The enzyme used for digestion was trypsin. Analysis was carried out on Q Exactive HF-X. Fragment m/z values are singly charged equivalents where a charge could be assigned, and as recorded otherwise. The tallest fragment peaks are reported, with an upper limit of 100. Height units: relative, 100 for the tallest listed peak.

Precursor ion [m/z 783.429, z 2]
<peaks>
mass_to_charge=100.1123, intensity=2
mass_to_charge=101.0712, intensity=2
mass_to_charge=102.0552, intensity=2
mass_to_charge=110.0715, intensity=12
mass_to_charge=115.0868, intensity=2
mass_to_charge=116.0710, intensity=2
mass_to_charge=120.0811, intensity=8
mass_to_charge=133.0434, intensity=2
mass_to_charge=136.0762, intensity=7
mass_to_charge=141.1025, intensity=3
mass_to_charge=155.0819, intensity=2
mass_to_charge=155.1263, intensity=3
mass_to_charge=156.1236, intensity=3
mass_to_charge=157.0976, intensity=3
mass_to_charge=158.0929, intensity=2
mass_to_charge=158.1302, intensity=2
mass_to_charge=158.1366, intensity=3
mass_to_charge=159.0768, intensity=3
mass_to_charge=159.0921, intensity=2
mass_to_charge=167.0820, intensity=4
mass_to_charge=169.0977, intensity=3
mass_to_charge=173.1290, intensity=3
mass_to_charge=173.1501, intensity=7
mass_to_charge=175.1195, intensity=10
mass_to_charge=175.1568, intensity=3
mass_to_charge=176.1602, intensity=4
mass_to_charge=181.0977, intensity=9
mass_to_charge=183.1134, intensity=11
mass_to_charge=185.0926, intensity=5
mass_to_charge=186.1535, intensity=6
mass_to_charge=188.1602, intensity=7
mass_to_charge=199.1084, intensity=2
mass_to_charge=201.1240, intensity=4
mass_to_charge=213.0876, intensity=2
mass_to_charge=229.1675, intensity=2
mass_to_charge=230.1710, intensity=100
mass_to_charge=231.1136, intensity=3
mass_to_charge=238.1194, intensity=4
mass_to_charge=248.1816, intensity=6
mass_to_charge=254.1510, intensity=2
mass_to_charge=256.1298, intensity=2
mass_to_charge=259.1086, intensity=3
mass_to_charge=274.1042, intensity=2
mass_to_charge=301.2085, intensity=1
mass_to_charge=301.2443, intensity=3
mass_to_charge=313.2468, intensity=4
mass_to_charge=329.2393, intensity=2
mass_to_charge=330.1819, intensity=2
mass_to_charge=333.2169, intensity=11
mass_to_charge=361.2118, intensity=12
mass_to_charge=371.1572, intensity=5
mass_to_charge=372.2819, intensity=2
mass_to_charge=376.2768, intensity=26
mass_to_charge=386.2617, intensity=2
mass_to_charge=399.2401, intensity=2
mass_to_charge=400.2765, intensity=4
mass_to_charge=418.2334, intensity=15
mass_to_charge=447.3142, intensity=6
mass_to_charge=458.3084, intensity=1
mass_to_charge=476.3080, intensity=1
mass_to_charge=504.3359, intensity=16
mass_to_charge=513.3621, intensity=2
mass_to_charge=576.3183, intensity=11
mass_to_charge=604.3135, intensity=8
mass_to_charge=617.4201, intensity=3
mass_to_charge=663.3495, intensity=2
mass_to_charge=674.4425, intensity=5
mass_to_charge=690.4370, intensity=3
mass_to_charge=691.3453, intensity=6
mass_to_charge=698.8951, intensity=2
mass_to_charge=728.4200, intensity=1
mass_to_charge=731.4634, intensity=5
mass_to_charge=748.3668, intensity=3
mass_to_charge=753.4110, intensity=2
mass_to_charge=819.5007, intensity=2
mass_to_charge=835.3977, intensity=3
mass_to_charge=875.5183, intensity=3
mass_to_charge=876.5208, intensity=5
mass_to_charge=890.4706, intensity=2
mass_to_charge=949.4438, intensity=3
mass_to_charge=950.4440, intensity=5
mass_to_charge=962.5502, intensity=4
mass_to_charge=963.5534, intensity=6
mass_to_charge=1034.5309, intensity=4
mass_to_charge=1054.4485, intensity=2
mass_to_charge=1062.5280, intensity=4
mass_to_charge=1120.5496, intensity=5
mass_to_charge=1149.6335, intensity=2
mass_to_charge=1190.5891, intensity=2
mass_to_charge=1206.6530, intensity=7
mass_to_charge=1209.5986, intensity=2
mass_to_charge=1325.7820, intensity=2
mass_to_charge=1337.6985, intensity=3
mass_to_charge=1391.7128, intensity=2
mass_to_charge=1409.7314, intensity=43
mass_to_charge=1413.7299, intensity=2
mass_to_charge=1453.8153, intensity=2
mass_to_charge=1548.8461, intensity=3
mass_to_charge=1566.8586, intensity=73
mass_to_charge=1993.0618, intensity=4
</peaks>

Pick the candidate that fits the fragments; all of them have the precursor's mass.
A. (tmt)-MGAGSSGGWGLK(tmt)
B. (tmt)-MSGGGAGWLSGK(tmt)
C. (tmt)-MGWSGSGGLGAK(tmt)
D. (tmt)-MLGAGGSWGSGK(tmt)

C, (tmt)-MGWSGSGGLGAK(tmt).

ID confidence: 0.99
Annotation: 230.17 is intact tag | 376.28 is y1 | 504.34 is y3 | 418.23 is b2 | 361.21 is b1 | 333.22 is a1 | 576.32 is a3 | 604.31 is b3 | 691.35 is b4 | 447.31 is y2 | 731.46 is y6 | 674.44 is y5 | 1062.53 is b9 | 962.55 is y9 | 1034.53 is a9 | 748.37 is b5 | 875.52 is y8 | 617.42 is y4 | 835.40 is b6 | 949.44 is b8 | 1190.59 is b11 | 663.35 is a4 | 159.09 is imm. W